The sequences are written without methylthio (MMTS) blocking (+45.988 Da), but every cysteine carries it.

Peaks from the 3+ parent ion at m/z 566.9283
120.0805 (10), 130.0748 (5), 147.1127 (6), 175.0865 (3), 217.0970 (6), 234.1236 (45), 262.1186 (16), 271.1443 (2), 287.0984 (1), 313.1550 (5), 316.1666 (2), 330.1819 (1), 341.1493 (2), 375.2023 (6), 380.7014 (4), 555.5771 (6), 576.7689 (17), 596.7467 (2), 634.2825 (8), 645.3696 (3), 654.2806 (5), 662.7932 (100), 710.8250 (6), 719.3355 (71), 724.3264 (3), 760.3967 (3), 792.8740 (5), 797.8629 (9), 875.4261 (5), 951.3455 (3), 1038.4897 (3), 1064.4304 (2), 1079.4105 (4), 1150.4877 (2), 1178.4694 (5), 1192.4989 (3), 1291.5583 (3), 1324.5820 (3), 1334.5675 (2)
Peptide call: NFIGDNYDDRDQVK
Probability correct: 0.99
Modifications: none
Calculated monoisotopic mass: 1697.7645 Da
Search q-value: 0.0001
Observed mass: 1697.763 Da
Termini: one end was not made by the enzyme
Order not fixed by the main ion series: R10-V13
Ions assigned: 147.1127 y(1); 645.3696 y(5); 760.3967 y(6); 380.7014 y(6)^2+; 875.4261 y(7); 1038.4897 y(8); 576.7689 y(9)^2+; 634.2825 y(10)^2+; 1324.5820 y(11); 662.7932 y(11)^2+; 719.3355 y(12)^2+; 792.8740 y(13)^2+; 262.1186 b(2); 375.2023 b(3); 710.8250 y(12)-NH3^2+; 1192.4989 b(10)-H2O; 234.1236 a(2); 287.0984 internal-GDN; 120.0805 imm. F

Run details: The sample was digested using trypsin. Acquisition was done on LTQ Orbitrap Elite.